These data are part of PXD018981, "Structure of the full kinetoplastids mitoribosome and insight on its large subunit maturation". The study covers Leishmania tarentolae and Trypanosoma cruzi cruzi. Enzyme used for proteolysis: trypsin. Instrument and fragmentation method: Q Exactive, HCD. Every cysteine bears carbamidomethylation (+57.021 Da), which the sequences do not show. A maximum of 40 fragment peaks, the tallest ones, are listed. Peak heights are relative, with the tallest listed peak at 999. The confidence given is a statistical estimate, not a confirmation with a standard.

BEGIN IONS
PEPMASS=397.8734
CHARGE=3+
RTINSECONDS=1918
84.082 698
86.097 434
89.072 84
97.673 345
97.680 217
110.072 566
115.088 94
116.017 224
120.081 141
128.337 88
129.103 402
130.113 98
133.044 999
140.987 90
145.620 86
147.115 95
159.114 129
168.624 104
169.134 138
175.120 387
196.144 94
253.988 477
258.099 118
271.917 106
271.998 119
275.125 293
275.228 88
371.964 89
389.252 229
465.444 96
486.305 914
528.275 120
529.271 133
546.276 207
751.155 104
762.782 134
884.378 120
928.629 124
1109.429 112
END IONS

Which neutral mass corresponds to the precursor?
1190.598 Da, found by subtracting 1.00728 from the m/z and multiplying the difference by 3.

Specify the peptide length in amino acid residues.
10 residues long.

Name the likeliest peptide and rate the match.
HHVTACPTLR
Match probability: 99%

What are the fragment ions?
86.097 imm. L/I; 110.072 imm. H; 133.044 imm. C(cam); 175.120 y1; 275.125 b2; 389.252 y3; 486.305 y4; 528.275 b5-H2O; 546.276 b5

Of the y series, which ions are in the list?
y1, y3 and y4.